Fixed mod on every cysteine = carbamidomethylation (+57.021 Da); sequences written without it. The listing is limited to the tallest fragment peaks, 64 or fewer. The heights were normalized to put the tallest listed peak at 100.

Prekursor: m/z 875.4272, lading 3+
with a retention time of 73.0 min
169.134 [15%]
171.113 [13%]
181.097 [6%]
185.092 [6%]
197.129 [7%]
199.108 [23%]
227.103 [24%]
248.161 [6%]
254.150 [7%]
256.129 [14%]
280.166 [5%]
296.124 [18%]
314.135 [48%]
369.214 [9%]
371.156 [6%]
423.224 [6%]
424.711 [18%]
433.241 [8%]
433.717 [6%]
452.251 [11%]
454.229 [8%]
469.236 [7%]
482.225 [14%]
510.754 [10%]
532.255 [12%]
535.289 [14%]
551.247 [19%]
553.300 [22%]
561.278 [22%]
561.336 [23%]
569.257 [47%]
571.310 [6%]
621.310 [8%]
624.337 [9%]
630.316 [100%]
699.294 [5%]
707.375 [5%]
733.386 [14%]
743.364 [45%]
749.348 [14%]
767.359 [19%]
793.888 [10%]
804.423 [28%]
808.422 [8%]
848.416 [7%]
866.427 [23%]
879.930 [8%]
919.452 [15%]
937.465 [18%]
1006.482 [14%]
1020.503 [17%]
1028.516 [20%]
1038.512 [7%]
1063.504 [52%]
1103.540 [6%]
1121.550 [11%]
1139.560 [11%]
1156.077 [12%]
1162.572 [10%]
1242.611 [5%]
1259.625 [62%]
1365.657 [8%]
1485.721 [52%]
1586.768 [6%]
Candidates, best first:
* PTDPASPTVATTPEPVGSDAGDKNATK (confidence 99%)
Modifications: none | Chemical formula: C110H178N30O44 | Theoretical neutral mass: 2623.2613 Da | Explained intensity: 88% | Backbone bonds with an ion: 19 of 26 | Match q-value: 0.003 | Protein match: DNA (cytosine-5)-methyltransferase 3A (DNMT3A, Q9Y6K1)
Matched peaks: 169.134 [internal PV-CO]; 171.113 [a2]; 181.097 [b2-H2O]; 185.092 [internal SP]; 197.129 [internal PV]; 199.108 [b2]; 227.103 [internal PE]; 248.161 [y2]; 254.150 [internal PVG]; 256.129 [internal PAS]; 296.124 [b3-H2O]; 314.135 [b3]; 369.214 [internal PTVA]; 371.156 [internal DPAS]; 423.224 [internal PEPV]; 433.241 [y4]; 454.229 [a5]; 482.225 [b5]; 532.255 [y11^2]; 551.247 [b6-H2O]; 553.300 [internal PASPTV]; 561.336 [y5]; 569.257 [b6]; 571.310 [internal PTVATT]; 621.310 [y13-H2O^2]; 630.316 [y13^2]; 733.386 [y7]; 743.364 [y15^2]; 749.348 [b8-H2O]; 767.359 [b8]; 793.888 [y16^2]; 804.423 [y8]; 848.416 [b9-H2O]; 866.427 [b9]; 879.930 [y18^2]; 919.452 [y9]; 937.465 [b10]; 1006.482 [y10]; 1020.503 [b11-H2O]; 1028.516 [y21^2]; 1038.512 [b11]; 1063.504 [y11]; 1121.550 [b12-H2O]; 1139.560 [b12]; 1156.077 [y24^2]; 1162.572 [y12]; 1259.625 [y13]; 1365.657 [b14]; 1485.721 [y15]; 1586.768 [y16]

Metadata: Organism: Homo sapiens. DNMT3A1(1-427):H3Kc36me2 nucleosome complex cross-linked with EDC/sulfo-NHS, high-MW SDS-PAGE bands excised, trypsin digested, StageTip desalted; EASY-Spray 50 cm C18 nanoLC, Orbitrap Fusion Lumos, DDA, HCD, high/high acquisition. Sample details: material: recombinant DNMT3A1 (1-427) in complex with H3Kc36me2 nucleosomes; treatment: EDC/sulfo-NHS cross-linking; extract: gel bands above DNMT3A1 1-427, tryptic digest. Digest: trypsin. Spectra were acquired on Orbitrap Fusion Lumos.